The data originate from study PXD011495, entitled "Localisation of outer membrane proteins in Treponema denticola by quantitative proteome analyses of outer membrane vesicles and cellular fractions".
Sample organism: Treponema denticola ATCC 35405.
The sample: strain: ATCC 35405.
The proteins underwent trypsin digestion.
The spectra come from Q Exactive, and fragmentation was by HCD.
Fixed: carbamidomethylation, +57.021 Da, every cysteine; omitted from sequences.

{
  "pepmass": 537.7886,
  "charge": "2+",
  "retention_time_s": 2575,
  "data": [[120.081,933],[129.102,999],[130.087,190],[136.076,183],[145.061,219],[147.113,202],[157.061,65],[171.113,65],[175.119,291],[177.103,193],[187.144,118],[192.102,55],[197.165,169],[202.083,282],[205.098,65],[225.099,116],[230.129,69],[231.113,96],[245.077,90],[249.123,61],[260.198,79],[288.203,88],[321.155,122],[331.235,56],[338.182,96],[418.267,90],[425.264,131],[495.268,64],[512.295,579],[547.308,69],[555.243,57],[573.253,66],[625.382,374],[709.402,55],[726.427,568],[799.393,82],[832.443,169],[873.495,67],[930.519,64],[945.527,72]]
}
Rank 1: SGGFTISHLR - 99%
Modifications: none; Molecular formula: C47H75N15O14; Intensity explained: 59%; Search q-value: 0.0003; Source protein: Pyruvate ferredoxin/flavodoxin oxidoreductase family protein (TDE_0665, Q73PY0); Precursor neutral mass: 1073.563 Da; Residues whose order the peaks leave open: S1-G2
Annotation:
mz,ion
175.119,y1
288.203,y2
425.264,y3
512.295,y4
625.382,y5
726.427,y6
873.495,y7
930.519,y8
145.061,b2
202.083,b3
495.268,y4-NH3
709.402,y6-NH3
177.103,GF-CO internal
205.098,GF internal
225.099,SH internal
231.113,FT-H2O internal
249.123,FT internal
338.182,ISH internal
120.081,imm F